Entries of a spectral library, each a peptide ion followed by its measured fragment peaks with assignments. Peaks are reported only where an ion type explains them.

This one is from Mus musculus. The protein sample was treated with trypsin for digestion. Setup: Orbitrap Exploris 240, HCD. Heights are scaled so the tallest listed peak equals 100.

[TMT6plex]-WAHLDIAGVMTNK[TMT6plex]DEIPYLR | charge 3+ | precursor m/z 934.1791
	110.071 = 58 "immonium H"
	136.076 = 17 "immonium Y"
	159.092 = 21 "immonium W"
	175.119 = 60 "y1"
	230.170 = 100 "cleaved tag"
	416.250 = 33 "b1"
	426.732 = 45 "b5++"
	487.287 = 35 "b2"
	547.303 = 19 "b8++"
	548.319 = 34 "y4"
	624.346 = 32 "b3"
	661.403 = 29 "y5"
	737.430 = 14 "b4"
	790.445 = 34 "y6"
	852.457 = 39 "b5"
	918.498 = 11 "y14++"
	975.039 = 18 "y15++"
	1006.044 = 12 "b14++"
	1070.567 = 20 "b15++"
	1089.098 = 14 "y17++"
Probability: 0.99

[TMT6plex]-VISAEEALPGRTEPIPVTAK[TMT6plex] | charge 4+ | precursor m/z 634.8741
	230.170 = 100 "cleaved tag"
	329.238 = 16 "b1"
	372.744 = 17 "y5++"
	376.275 = 33 "y1"
	447.313 = 32 "y2"
	541.272 = 16 "int(PGRTE)"
	548.360 = 98 "y3"
	600.391 = 18 "b4"
	647.428 = 25 "y4"
	729.433 = 24 "b5"
	744.481 = 42 "y5"
	747.945 = 24 "y12++"
	791.934 = 43 "b13++"
	840.461 = 23 "b14++"
	840.962 = 31 "b14++ M+1"
	858.476 = 28 "b6"
	897.003 = 29 "b15++"
	929.513 = 28 "b7"
Probability: 0.99

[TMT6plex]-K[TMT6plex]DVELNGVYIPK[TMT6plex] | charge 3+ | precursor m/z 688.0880
	136.076 = 11 "immonium Y"
	230.170 = 21 "cleaved tag"
	237.168 = 6 "y2++"
	271.140 = 3 "int(NGV)"
	351.731 = 23 "b2++"
	376.275 = 18 "y1"
	401.265 = 3 "b3++"
	465.786 = 26 "b4++"
	473.328 = 100 "y2"
	522.328 = 11 "b5++"
	579.349 = 21 "b6++"
	586.412 = 10 "y3"
	607.860 = 60 "b7++"
	648.882 = 3 "b8-NH3++"
	657.394 = 24 "b8++"
	702.454 = 5 "b2"
	738.925 = 8 "b9++"
	749.475 = 11 "y4"
	905.565 = 3 "y6"
	930.566 = 7 "b4"
	1043.649 = 3 "b5"
	1157.691 = 3 "b6"
	1214.713 = 7 "b7"
	1313.779 = 3 "b8"
	1476.843 = 3 "b9"
Probability: 0.99